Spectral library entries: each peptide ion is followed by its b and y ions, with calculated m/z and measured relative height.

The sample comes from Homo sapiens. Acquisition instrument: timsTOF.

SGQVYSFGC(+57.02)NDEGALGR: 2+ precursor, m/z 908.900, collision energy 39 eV
-----
232.140 (495) y2
273.119 (469) b3
345.224 (286) y3
372.188 (865) b4
416.262 (109) y4
473.283 (257) y5
535.251 (1000) b5
602.326 (363) y6
622.283 (187) b6
717.353 (328) y7
769.352 (357) b7
826.373 (183) b8
831.396 (370) y8
986.404 (334) b9
991.426 (193) y9
1048.448 (151) y10
1100.447 (106) b10
1195.516 (418) y11
1282.548 (640) y12
1344.516 (215) b12
1445.611 (338) y13
1472.575 (129) b14
1544.680 (225) y14
-----

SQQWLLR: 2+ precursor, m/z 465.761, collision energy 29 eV
-----
216.098 (46) b2
288.203 (155) y2
344.156 (212) b3
401.287 (235) y3
587.366 (1000) y4
643.320 (66) b5
715.425 (744) y5
843.484 (244) y6
-----

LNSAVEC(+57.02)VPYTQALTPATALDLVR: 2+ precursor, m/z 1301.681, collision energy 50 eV
-----
387.271 (802) y3
614.314 (1000) b6
615.382 (676) y5
774.345 (559) b7
787.467 (378) y7
873.413 (811) b8
955.557 (450) y9
1056.605 (901) y10
1169.689 (414) y11
1234.577 (487) b11
1546.757 (487) b14
-----

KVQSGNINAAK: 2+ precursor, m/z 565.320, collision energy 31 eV
-----
289.187 (476) y3
356.229 (572) b3
403.230 (607) y4
443.261 (310) b4
614.326 (317) b6
630.357 (669) y6
687.378 (738) y7
727.410 (414) b7
774.410 (1000) y8
841.453 (607) b8
902.469 (766) y9
912.490 (290) b9
983.527 (510) b10
1001.537 (669) y10
-----